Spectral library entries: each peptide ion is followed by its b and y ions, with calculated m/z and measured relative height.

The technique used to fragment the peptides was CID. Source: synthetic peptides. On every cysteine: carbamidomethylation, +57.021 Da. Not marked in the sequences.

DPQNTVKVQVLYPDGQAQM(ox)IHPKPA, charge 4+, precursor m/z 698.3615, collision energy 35
mz 213.087 intens 2 <b2>;
mz 275.161 intens 1 <y5²⁺>;
mz 315.203 intens 3 <y3>;
mz 341.146 intens 4 <b3>;
mz 392.203 intens 2 <b7²⁺>;
mz 398.541 intens 3 <y11³⁺>;
mz 405.221 intens 1 <y7²⁺>;
mz 412.255 intens 13 <y4>;
mz 436.884 intens 1 <y12³⁺>;
mz 441.738 intens 5 <b8²⁺>;
mz 455.188 intens 15 <b4>;
mz 469.250 intens 50 <y8²⁺>;
mz 504.768 intens 2 <y9²⁺>;
mz 505.767 intens 9 <b9²⁺>;
mz 523.589 intens 20 <y14³⁺>;
mz 549.314 intens 7 <y5>;
mz 555.301 intens 18 <b10²⁺>;
mz 556.236 intens 13 <b5>;
mz 561.284 intens 4 <y15³⁺>;
mz 568.798 intens 12 <y10²⁺>;
mz 594.307 intens 6 <y16³⁺>;
mz 597.308 intens 25 <y11²⁺>;
mz 611.843 intens 22 <b11²⁺>;
mz 636.993 intens 18 <y17³⁺>;
mz 654.822 intens 20 <y12²⁺>;
mz 655.305 intens 29 <b6>;
mz 662.398 intens 17 <y6>;
mz 670.016 intens 32 <y18³⁺>;
mz 703.348 intens 49 <y13²⁺>;
mz 712.714 intens 9 <y19³⁺>;
mz 741.901 intens 3 <b13²⁺>;
mz 745.737 intens 31 <y20³⁺>;
mz 779.419 intens 30 <y21³⁺>;
mz 783.400 intens 8 <b7>;
mz 784.880 intens 100 <y14²⁺>;
mz 793.730 intens 5 <b21³⁺>;
mz 799.415 intens 3 <b14²⁺>;
mz 809.434 intens 8 <y7>;
mz 817.434 intens 41 <y22³⁺>;
mz 826.081 intens 4 <b22³⁺>;
mz 827.925 intens 3 <b15²⁺>;
mz 841.422 intens 57 <y15²⁺>;
mz 860.120 intens 22 <y23³⁺>;
mz 868.779 intens 6 <b23³⁺>;
mz 882.468 intens 9 <b8>;
mz 890.956 intens 31 <y16²⁺>;
mz 891.955 intens 13 <b16²⁺>;
mz 901.130 intens 4 <b24³⁺>;
mz 927.473 intens 2 <b17²⁺>;
mz 937.492 intens 6 <y8>;
mz 954.985 intens 7 <y17²⁺>;
mz 991.503 intens 2 <b18²⁺>;
mz 1004.520 intens 3 <y18²⁺>;
mz 1008.530 intens 5 <y9>;
mz 1010.527 intens 5 <b9>;
mz 1065.020 intens 1 <b19²⁺>;
mz 1109.595 intens 7 <b10>;
mz 1121.562 intens 1 <b20²⁺>;
mz 1193.609 intens 1 <y11>;
mz 1222.679 intens 7 <b11>;
mz 1385.742 intens 7 <b12>

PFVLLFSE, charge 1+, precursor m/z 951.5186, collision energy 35
mz 344.197 intens 13 <b3>;
mz 382.161 intens 2 <y3>;
mz 457.281 intens 25 <b4>;
mz 495.245 intens 2 <y4>;
mz 570.365 intens 50 <b5>;
mz 608.329 intens 7 <y5>;
mz 707.397 intens 5 <y6>;
mz 717.433 intens 100 <b6>;
mz 804.465 intens 35 <b7>;
mz 854.466 intens 1 <y7>

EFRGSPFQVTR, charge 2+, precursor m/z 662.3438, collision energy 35
mz 276.167 intens 3 <y2>;
mz 277.118 intens 2 <b2>;
mz 289.140 intens 3 <b5²⁺>;
mz 325.685 intens 1 <y5²⁺>;
mz 374.211 intens 2 <y6²⁺>;
mz 375.235 intens 4 <y3>;
mz 411.201 intens 3 <b7²⁺>;
mz 417.727 intens 3 <y7²⁺>;
mz 433.219 intens 6 <b3>;
mz 446.238 intens 1 <y8²⁺>;
mz 475.230 intens 7 <b8²⁺>;
mz 490.241 intens 5 <b4>;
mz 503.294 intens 3 <y4>;
mz 524.288 intens 2 <y9²⁺>;
mz 524.764 intens 6 <b9²⁺>;
mz 575.288 intens 6 <b10²⁺>;
mz 577.273 intens 4 <b5>;
mz 597.823 intens 100 <y10²⁺>;
mz 650.362 intens 13 <y5>;
mz 747.415 intens 12 <y6>;
mz 821.394 intens 3 <b7>;
mz 834.447 intens 4 <y7>;
mz 891.468 intens 14 <y8>;
mz 949.453 intens 4 <b8>;
mz 1048.521 intens 5 <b9>;
mz 1149.569 intens 3 <b10>

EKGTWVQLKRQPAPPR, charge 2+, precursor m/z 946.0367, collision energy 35
mz 369.224 intens 9 <y3>;
mz 416.214 intens 1 <b4>;
mz 537.314 intens 14 <y5>;
mz 595.859 intens 1 <y10²⁺>;
mz 645.394 intens 3 <y11²⁺>;
mz 665.373 intens 17 <y6>;
mz 677.883 intens 2 <b11²⁺>;
mz 701.362 intens 2 <b6>;
mz 738.433 intens 7 <y12²⁺>;
mz 761.928 intens 6 <b13²⁺>;
mz 788.957 intens 3 <y13²⁺>;
mz 810.454 intens 3 <b14²⁺>;
mz 817.468 intens 15 <y14²⁺>;
mz 821.474 intens 4 <y7>;
mz 829.420 intens 2 <b7>;
mz 858.981 intens 11 <b15²⁺>;
mz 881.515 intens 100 <y15²⁺>;
mz 1062.653 intens 2 <y9>;
mz 1070.599 intens 4 <b9>;
mz 1190.712 intens 2 <y10>;
mz 1226.700 intens 9 <b10>;
mz 1354.759 intens 6 <b11>;
mz 1522.849 intens 18 <b13>;
mz 1716.954 intens 3 <b15>

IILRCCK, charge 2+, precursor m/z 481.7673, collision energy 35
mz 147.113 intens 4 <y1>;
mz 227.175 intens 21 <b2>;
mz 307.143 intens 4 <y2>;
mz 340.259 intens 3 <b3>;
mz 368.683 intens 36 <y5²⁺>;
mz 408.715 intens 3 <b6²⁺>;
mz 425.225 intens 42 <y6²⁺>;
mz 467.174 intens 15 <y3>;
mz 496.361 intens 7 <b4>;
mz 623.275 intens 17 <y4>;
mz 656.391 intens 8 <b5>;
mz 736.359 intens 100 <y5>;
mz 816.422 intens 24 <b6>;
mz 849.443 intens 8 <y6>

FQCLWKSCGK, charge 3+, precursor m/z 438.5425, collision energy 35
mz 276.134 intens 10 <b2>;
mz 290.150 intens 2 <y5²⁺>;
mz 383.189 intens 6 <y6²⁺>;
mz 451.197 intens 7 <y4>;
mz 519.747 intens 100 <y8²⁺>;
mz 549.249 intens 1 <b4>;
mz 579.292 intens 4 <y5>;
mz 584.257 intens 32 <b9²⁺>;
mz 735.328 intens 1 <b5>;
mz 765.371 intens 2 <y6>

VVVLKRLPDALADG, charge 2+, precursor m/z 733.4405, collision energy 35
mz 262.103 intens 1 <y3>;
mz 298.213 intens 9 <b3>;
mz 375.187 intens 1 <y4>;
mz 411.297 intens 3 <b4>;
mz 446.225 intens 4 <y5>;
mz 510.832 intens 10 <b9²⁺>;
mz 528.296 intens 2 <y10²⁺>;
mz 539.392 intens 14 <b5>;
mz 546.350 intens 7 <b10²⁺>;
mz 561.251 intens 2 <y6>;
mz 584.838 intens 6 <y11²⁺>;
mz 602.892 intens 18 <b11²⁺>;
mz 634.372 intens 28 <y12²⁺>;
mz 638.411 intens 28 <b12²⁺>;
mz 658.304 intens 27 <y7>;
mz 683.906 intens 6 <y13²⁺>;
mz 695.493 intens 100 <b6>;
mz 695.924 intens 77 <b13²⁺>;
mz 771.388 intens 7 <y8>;
mz 808.577 intens 27 <b7>;
mz 905.629 intens 3 <b8>;
mz 927.489 intens 21 <y9>;
mz 1020.656 intens 26 <b9>;
mz 1055.584 intens 17 <y10>;
mz 1091.693 intens 5 <b10>;
mz 1168.668 intens 10 <y11>;
mz 1204.778 intens 3 <b11>;
mz 1267.737 intens 5 <y12>